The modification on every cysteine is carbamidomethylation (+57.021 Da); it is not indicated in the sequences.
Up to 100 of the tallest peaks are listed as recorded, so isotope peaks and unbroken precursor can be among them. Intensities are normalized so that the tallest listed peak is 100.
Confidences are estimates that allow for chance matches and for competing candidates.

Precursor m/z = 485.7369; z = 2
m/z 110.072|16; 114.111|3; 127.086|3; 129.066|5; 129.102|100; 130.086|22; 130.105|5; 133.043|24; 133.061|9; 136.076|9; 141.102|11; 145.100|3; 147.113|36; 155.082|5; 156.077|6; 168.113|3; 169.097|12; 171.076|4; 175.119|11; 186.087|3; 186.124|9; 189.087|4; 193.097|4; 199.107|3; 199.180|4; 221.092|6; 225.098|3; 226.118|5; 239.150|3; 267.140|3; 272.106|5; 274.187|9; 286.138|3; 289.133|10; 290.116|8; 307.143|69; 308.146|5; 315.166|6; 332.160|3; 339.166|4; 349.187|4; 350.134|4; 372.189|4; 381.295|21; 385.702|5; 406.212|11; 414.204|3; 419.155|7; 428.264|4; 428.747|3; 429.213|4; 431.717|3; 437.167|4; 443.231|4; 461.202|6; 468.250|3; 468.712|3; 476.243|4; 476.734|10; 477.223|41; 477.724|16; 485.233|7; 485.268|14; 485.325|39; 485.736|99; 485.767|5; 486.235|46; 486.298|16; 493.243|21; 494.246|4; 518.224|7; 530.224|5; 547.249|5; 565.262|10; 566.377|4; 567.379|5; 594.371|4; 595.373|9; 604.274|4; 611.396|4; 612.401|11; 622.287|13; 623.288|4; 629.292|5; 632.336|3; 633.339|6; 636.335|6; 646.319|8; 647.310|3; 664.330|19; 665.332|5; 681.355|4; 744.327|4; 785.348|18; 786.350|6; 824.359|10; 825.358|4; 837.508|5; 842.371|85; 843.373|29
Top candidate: KGYESVCK
Estimated confidence: 0.99
Next best: none in contention
Theoretical neutral mass: 969.4590 Da
Precursor mass error: +0.3 ppm
Matched intensity: 70%
Bonds covered: 7 of 7
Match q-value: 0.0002
Measured neutral mass: 969.459 Da
Annotation: y(1)-H2O (129.102); y(1)-NH3 (130.086); y(1)-H2O iso1 (130.105); immonium C(cam) (133.043); immonium Y (136.076); y(1) (147.113); b(2)-H2O (168.113); b(2)-NH3 (169.097); b(2) (186.124); GY-CO internal (193.097); GY internal (221.092); y(2)-H2O (289.133); y(2)-NH3 (290.116); y(2) (307.143); y(2) iso1 (308.146); b(3)-NH3 (332.160); b(3) (349.187); GYE internal (350.134); y(3) (406.212); GYES internal (437.167); b(4)-NH3 (461.202); precursor-H2O 2+ (476.734); precursor-NH3 2+ (477.223); precursor-NH3 2+ iso1 (477.724); precursor 2+ (485.736); precursor 2+ iso1 (486.235); y(4) (493.243); y(4) iso1 (494.246); b(5)-H2O (547.249); b(5) (565.262); y(5)-H2O (604.274); y(5) (622.287); y(5) iso1 (623.288); a(6) (636.335); b(6)-H2O (646.319); b(6)-NH3 (647.310); b(6) (664.330); b(6) iso1 (665.332); y(6) (785.348); y(6) iso1 (786.350); b(7) (824.359); b(7) iso1 (825.358); y(7) (842.371); y(7) iso1 (843.373)

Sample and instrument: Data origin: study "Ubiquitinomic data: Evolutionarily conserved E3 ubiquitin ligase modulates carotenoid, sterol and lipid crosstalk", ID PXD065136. The specimen is from Phaffia rhodozyma. Recorded for this sample: strain: CBS 6938; material: cells; time: 12 h culture; extract: K-ε-GG ubiquitin remnant peptide enrichment. The sample was digested using trypsin. Fragmentation by HCD; spectra measured on Q Exactive HF-X.